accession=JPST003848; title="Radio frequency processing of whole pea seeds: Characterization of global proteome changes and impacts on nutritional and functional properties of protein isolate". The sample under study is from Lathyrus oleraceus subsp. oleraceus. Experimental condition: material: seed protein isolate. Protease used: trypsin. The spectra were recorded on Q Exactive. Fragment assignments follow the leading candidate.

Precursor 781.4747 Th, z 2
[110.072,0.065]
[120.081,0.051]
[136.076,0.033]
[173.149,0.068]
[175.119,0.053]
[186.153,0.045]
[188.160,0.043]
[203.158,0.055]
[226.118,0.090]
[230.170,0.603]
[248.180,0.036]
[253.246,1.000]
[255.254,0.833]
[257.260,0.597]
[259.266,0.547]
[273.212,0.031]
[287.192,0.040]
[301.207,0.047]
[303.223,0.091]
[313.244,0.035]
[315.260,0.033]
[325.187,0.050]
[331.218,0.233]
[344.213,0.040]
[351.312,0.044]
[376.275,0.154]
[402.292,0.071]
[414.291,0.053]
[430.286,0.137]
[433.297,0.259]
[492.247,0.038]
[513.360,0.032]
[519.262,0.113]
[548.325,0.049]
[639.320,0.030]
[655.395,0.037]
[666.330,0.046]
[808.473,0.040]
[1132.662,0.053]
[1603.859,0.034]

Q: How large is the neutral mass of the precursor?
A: Result 1560.935 Da; calc: (m/z − 1.00728) × 2.

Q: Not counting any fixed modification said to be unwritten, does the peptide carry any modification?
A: Yes. The peptide carries the following: a TMT 6/10/11-plex tag on the N-terminus, deamidation on N8 and a TMT 6/10/11-plex tag on K10.

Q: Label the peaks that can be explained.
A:
ion	m/z
y1+ +K[+229.1629]	376.275
y2+ +G	433.297
y3+ +N[+0.9840]	548.325
y5+ +FI	808.473
y8+ +PQV	1132.662
b1+ +[+229.1629]-T	331.218
b2+ +V	430.286
b4+ +PQ	655.395
a1+	303.223
a2+	402.292
immonium F	120.081
whole tag	230.170

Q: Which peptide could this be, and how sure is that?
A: [+229.1629]-TVPQVFIN[+0.9840]GK[+229.1629]
Conf.: secure